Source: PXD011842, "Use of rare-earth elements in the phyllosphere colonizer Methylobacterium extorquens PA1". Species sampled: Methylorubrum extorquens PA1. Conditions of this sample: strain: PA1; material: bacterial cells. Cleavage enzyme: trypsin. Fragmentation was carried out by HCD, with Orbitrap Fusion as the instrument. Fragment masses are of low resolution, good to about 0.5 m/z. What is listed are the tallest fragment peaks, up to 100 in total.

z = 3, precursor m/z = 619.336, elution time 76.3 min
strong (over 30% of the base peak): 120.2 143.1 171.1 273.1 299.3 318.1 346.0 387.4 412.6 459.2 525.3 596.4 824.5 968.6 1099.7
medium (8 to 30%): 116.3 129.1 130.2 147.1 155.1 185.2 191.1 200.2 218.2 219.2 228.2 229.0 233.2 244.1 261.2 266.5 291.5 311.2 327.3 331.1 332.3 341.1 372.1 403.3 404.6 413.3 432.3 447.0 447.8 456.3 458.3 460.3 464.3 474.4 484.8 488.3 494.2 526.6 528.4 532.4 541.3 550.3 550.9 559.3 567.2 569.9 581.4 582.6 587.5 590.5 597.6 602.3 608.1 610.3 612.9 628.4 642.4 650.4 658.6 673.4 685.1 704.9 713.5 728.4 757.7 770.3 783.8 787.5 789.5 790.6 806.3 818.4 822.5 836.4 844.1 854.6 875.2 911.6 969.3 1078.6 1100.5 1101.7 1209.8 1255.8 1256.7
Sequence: VAFLGLGVMGSPMAGHLAK - confident
Mods: none; Calculated monoisotopic mass: 1854.9848 Da; Explained intensity: 40%; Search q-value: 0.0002; Precursor neutral mass: 1854.986 Da; Residues whose order the peaks leave open: V1-A2, G7-V8, P12-M13, G15-L17
Interpreted peaks: 120.2 [Imm-F], 129.1 [y1-H2O], 143.1 [a2], 147.1 [y1], 171.1 [b2], 200.2 [y2-H2O], 218.2 [y2], 318.1 [b3], 403.3 [a4], 456.3 [y9++], 484.8 [y10++], 488.3 [b5], 525.3 [y5], 550.3 [y11++], 596.4 [y6], 628.4 [y13++], 685.1 [y14++], 713.5 [y15++], 824.5 [y8], 968.6 [y10], 1099.7 [y11], 1100.5 [y11 isotope], 1255.8 [y13], 1256.7 [y13 isotope]